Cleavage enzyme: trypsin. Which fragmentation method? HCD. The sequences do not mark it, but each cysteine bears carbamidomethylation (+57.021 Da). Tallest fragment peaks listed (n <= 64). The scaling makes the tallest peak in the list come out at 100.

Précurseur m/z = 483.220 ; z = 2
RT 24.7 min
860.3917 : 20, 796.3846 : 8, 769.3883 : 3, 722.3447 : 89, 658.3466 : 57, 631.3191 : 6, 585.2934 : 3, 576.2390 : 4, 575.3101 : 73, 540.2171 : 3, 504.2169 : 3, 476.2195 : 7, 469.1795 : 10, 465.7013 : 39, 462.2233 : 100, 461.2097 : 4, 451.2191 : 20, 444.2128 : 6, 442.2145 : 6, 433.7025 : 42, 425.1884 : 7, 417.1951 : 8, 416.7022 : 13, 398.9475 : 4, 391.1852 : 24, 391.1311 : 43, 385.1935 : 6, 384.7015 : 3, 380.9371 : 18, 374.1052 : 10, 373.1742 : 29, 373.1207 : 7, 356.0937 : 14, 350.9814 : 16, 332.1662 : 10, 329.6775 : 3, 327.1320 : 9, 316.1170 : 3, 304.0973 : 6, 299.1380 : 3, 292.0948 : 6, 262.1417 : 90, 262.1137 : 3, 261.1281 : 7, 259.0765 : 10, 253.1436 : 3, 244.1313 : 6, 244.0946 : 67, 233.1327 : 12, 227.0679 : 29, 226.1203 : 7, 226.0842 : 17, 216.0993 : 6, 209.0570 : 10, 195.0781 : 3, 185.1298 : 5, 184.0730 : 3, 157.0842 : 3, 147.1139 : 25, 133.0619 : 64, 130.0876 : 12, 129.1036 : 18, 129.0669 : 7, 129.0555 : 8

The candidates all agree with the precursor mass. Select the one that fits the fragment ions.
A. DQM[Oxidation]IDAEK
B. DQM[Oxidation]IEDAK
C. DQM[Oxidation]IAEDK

C fits best.

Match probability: 0.99
Fragment ions:
  147.1139 y1+
  262.1417 y2+
  391.1852 y3+
  462.2233 y4+
  575.3101 y5+
  722.3447 y6+
  244.0946 b2+
  391.1311 b3+
  504.2169 b4+
  129.1036 y1-H2O+
  130.0876 y1-NH3+
  244.1313 y2-H2O+
  373.1742 y3-H2O+
  444.2128 y4-H2O+
  658.3466 y6-CH4SO+
  416.7022 y7-H2O++
  417.1951 y7-NH3++
  226.0842 b2-H2O+
  227.0679 b2-NH3+
  327.1320 b3-CH4SO+
  373.1207 b3-H2O+
  374.1052 b3-NH3+
  216.0993 a2+
  476.2195 a4+
  451.2191 precursor-CH4SO++
  185.1298 internal-IA
  233.1327 internal-M[Oxidation]I-CO
  261.1281 internal-M[Oxidation]I
  316.1170 internal-AED
  332.1662 internal-M[Oxidation]IA
  461.2097 internal-M[Oxidation]IAE